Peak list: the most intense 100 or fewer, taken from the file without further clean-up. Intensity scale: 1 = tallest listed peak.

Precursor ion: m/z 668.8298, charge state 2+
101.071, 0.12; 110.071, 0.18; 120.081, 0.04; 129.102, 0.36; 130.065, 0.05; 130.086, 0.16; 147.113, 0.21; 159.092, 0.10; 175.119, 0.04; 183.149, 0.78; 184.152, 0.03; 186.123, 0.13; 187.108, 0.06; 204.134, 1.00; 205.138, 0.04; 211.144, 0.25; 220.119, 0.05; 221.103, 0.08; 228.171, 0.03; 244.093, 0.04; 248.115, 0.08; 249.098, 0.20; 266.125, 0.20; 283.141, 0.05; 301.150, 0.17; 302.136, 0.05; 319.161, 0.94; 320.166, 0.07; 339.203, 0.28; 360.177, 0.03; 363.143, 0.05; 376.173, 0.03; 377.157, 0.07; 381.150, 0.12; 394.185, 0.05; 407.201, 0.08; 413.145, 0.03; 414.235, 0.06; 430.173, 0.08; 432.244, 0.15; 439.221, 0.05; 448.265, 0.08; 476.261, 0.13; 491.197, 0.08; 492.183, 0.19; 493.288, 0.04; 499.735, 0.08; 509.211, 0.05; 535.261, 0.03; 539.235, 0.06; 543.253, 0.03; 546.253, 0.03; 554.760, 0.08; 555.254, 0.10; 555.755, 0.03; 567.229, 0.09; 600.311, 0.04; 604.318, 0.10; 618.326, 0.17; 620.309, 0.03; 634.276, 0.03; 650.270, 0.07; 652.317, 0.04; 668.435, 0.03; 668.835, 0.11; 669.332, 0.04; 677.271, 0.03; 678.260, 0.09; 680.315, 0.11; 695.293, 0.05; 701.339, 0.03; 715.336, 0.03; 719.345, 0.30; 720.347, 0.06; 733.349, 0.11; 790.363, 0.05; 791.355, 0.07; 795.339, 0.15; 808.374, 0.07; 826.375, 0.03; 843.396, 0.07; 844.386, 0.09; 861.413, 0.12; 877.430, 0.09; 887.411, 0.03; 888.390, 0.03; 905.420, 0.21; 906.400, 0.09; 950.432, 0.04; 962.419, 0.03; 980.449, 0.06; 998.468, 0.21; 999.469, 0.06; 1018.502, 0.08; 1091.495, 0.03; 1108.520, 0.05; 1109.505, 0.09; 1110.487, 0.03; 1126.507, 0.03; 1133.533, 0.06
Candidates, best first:
- C[+57.0215]TIKTDWLDGK (0.99)
Mods: carbamidomethylation on C1
Molecular formula: C58H93N15O19S
Explained intensity: 46%
Bonds covered: 6 of 10
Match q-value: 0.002
Precursor neutral mass: 1335.645 Da
Peptide ends: one end was not made by the enzyme
Residues whose order the peaks leave open: C1-T5
Peak labels: 147.113: y1; 204.134: y2; 319.161: y3; 432.244: y4; 618.326: y5; 733.349: y6; 604.318: b5; 719.345: b6; 360.177: b6++; 905.420: b7; 1018.502: b8; 1133.533: b9; 129.102: y1-H2O; 130.086: y1-NH3; 186.123: y2-H2O; 187.108: y2-NH3; 301.150: y3-H2O; 302.136: y3-NH3; 414.235: y4-H2O; 600.311: y5-H2O; 715.336: y6-H2O; 701.339: b6-H2O; 887.411: b7-H2O; 888.390: b7-NH3; 877.430: a7; 668.835: parent++; 159.092: Imm-W; 205.138: y2 isotope; 320.166: y3 isotope; 669.332: parent++ isotope; 720.347: b6 isotope

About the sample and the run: The sample was taken from Sus scrofa domesticus. The sample was digested using trypsin. Fragment spectra were generated by HCD and measured on Q Exactive HF.